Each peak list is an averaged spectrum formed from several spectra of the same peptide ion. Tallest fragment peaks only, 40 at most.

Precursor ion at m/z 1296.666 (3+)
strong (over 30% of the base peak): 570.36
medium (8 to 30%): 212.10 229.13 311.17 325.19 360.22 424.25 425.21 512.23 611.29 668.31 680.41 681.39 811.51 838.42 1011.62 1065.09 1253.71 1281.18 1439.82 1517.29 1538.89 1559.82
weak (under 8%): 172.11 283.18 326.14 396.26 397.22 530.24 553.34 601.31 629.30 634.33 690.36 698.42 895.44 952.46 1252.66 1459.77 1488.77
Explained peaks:
212.10 internal GGP
311.17 internal PGGV
325.19 internal PLN
360.22 y3
424.25 internal PLNV
425.21 internal PGGVGG
512.23 b7-H2O
530.24 b7
553.34 y5-NH3
570.36 y5
601.31 a8
611.29 b8-H2O
629.30 b8
668.31 b9-H2O
681.39 y6-NH3
698.42 y6
811.51 y7
838.42 b11-H2O
895.44 b12-H2O
952.46 b13-H2O
1011.62 y9
1065.09 y20(2+)
1253.71 y11
1439.82 y13
1459.77 y29(2+)
1538.89 y14
Assignment: GFGGPGGVGGLGGPGGFGPGGYPGGIHEVSVNQSLLQPLNVK
P(correct): 90%
PTMs: none
Monoisotopic mass: 3886.9755 Da
Share of listed intensity explained: 77%
Bond coverage: 12 of 41
Species: Homo sapiens

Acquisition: Derived from Homo sapiens. MS2 fragmentation method: HCD.